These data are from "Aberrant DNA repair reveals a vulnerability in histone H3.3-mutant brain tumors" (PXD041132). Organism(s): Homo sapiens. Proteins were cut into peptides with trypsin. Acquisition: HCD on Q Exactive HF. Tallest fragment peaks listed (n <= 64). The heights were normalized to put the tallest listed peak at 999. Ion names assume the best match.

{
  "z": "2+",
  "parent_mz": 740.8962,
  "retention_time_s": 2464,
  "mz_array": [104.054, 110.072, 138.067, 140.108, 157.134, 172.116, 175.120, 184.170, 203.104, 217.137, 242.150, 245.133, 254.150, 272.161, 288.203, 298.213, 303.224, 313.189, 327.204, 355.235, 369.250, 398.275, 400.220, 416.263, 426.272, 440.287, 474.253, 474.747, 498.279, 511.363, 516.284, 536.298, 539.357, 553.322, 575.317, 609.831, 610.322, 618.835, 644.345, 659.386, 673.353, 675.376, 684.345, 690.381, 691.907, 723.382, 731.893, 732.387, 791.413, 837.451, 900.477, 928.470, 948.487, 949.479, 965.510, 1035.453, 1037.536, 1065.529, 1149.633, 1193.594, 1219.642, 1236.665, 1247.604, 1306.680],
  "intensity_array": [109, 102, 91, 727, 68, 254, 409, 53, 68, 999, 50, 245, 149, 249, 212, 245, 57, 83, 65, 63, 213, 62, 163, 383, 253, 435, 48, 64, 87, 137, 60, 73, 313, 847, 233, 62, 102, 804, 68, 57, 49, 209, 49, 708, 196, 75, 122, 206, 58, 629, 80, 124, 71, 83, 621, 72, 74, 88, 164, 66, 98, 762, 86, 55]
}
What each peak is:
- a2+, 217.137
- y4+, 553.322
- y9++, 618.835
- y9+, 1236.665
- y5+, 690.381
- y6+, 837.451
- y7+, 965.510
- y1+, 175.120
- y3+, 416.263
- internal-SK[Propionyl], 272.161
- b2+, 245.133
- y8++, 575.317
- y2+, 288.203
- y10++, 675.376
- precursor-NH3++, 732.387
- y8+, 1149.633
- internal-SK[Propionyl]Q, 400.220
- internal-SK[Propionyl]-H2O, 254.150
- b7+, 928.470
- precursor-H2O++, 731.893
- imm(M), 104.054
- imm(H), 110.072
- y9-NH3++, 610.322
- y9-NH3+, 1219.642
- b8+, 1065.529
- b4-H2O+, 498.279
- internal-K[Propionyl]Q, 313.189
- a7+, 900.477
- a8+, 1037.536
- y4-NH3+, 536.298
- y7-NH3+, 948.487
- b5+, 644.345
- b9+, 1193.594
- y7-NH3++, 474.747
- y9-H2O++, 609.831
- b4+, 516.284
- b6+, 791.413
- b10+, 1306.680
- internal-QL, 242.150
- y5-NH3+, 673.353
What it could be:
- MISK[Propionyl]QFHHQLR (prob. 90%)
Molecular formula: C66H105N21O16S
Precursor mass error: +0.6 ppm
Matched intensity: 72%
Precursor neutral mass: 1479.778 Da